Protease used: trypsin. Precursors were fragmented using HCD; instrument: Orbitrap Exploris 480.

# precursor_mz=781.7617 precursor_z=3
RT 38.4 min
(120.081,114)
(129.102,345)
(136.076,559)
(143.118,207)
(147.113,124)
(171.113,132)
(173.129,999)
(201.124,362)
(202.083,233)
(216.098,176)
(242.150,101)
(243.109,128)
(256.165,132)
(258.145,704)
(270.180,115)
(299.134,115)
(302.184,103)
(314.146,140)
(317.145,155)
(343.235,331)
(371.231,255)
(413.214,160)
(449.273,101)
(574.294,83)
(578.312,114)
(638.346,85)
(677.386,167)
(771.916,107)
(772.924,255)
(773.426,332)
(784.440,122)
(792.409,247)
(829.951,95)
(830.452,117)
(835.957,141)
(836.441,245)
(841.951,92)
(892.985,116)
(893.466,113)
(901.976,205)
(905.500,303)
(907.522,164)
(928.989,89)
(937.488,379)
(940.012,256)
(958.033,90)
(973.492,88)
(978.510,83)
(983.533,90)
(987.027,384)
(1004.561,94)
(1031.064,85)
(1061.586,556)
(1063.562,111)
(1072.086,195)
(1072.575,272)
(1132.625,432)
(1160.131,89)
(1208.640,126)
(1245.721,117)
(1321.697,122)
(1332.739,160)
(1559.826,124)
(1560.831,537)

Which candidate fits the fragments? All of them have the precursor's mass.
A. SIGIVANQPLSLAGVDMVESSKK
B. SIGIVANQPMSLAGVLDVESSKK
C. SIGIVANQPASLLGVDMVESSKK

(B)
Number of matched b and y ions: 12 for A, 19 for B and 12 for C.

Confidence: 99%
Peaks accounted for: 147.113 [y1], 449.273 [y4], 578.312 [y5], 677.386 [y6], 792.409 [y7], 905.500 [y8], 1004.561 [y9], 1061.586 [y10], 1132.625 [y11], 1245.721 [y12], 1332.739 [y13], 1560.831 [y15], 901.976 [y17++], 937.488 [y18++], 987.027 [y19++], 1072.086 [y21++], 201.124 [b2], 258.145 [b3], 371.231 [b4], 129.102 [y1-H2O], 771.916 [y15-H2O++], 835.957 [y16-H2O++], 836.441 [y16-NH3++], 893.466 [y17-NH3++], 928.989 [y18-NH3++], 978.510 [y19-NH3++], 1063.562 [y21-NH3++], 638.346 [b7-NH3], 1321.697 [b14-H2O], 173.129 [a2], 343.235 [a4], 143.118 [internal IG-CO], 171.113 [internal IG], 242.150 [internal LAG], 243.109 [internal NQ], 270.180 [internal GIV], 314.146 [internal ANQ], 413.214 [internal VANQ]